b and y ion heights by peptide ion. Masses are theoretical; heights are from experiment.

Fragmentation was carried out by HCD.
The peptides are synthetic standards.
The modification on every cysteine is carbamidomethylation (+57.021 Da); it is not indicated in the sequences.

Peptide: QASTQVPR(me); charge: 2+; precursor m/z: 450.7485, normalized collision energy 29
189.135  21 <y(1)> | 200.103  19 <b(2)> | 257.161  2 <y(4)++> | 286.187  96 <y(2)> |
287.135  5 <b(3)> | 307.685  6 <y(5)++> | 351.201  4 <y(6)++> | 385.256  66 <y(3)> |
388.183  5 <b(4)> | 513.314  75 <y(4)> | 614.362  35 <y(5)> | 701.394  100 <y(6)> |
772.431  23 <y(7)>

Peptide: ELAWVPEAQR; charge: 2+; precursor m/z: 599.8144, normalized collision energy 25
243.134  10 <b(2)> | 300.659  2 <y(5)++> | 314.171  11 <b(3)> | 350.193  1 <y(6)++> |
374.215  2 <y(3)> | 500.250  9 <b(4)> | 599.319  9 <b(5)> | 600.310  100 <y(5)> |
699.378  23 <y(6)> | 885.458  12 <y(7)> | 956.495  10 <y(8)>

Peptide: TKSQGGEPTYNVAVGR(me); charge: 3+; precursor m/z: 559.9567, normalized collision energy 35
189.135  12 <y(1)> | 230.150  10 <b(2)> | 246.156  14 <y(2)> | 317.182  2 <b(3)> |
345.224  31 <y(3)> | 393.193  1 <b(8)++> | 416.262  100 <y(4)> | 445.241  3 <b(4)> |
495.772  2 <y(9)++> | 515.330  33 <y(5)> | 559.283  5 <b(6)> | 560.293  5 <y(10)++> |
629.373  49 <y(6)> | 631.804  1 <b(12)++> | 688.326  24 <b(7)> | 785.379  2 <b(8)> |
792.436  18 <y(7)> | 886.427  14 <b(9)> | 893.484  5 <y(8)> | 990.537  3 <y(9)> |
1049.490  4 <b(10)> | 1163.533  5 <b(11)>

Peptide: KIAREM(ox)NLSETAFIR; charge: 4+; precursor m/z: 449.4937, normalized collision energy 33
175.119  51 <y(1)> | 218.139  8 <y(3)++> | 242.186  2 <b(2)> | 253.658  3 <y(4)++> |
288.203  43 <y(2)> | 304.182  1 <y(5)++> | 373.205  2 <b(6)++> | 430.226  32 <b(7)++> |
435.271  100 <y(3)> | 486.768  21 <b(8)++> | 506.309  50 <y(4)> | 530.284  19 <b(9)++> |
594.806  11 <b(10)++> | 598.367  2 <b(5)> | 607.356  26 <y(5)> | 645.330  3 <b(11)++> |
736.399  7 <y(6)> | 745.403  2 <b(6)> | 859.445  3 <b(7)>

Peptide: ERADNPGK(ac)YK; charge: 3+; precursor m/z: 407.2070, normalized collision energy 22
147.113  2 <y(1)> | 293.633  2 <b(5)++> | 310.176  7 <y(2)> | 317.682  100 <y(5)++> |
342.159  1 <b(6)++> | 370.670  1 <b(7)++> | 472.215  15 <b(4)> | 480.282  12 <y(3)> |
537.303  41 <y(4)> | 586.258  51 <b(5)> | 634.356  28 <y(5)> | 740.332  2 <b(7)>

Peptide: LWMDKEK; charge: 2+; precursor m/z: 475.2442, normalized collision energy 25
147.113  4 <y(1)> | 276.155  2 <y(2)> | 300.171  36 <b(2)> | 404.250  8 <y(3)> |
418.702  23 <y(6)++> | 519.277  12 <y(4)> | 546.238  2 <b(4)> | 650.318  100 <y(5)> |
803.376  3 <b(6)> | 836.397  32 <y(6)>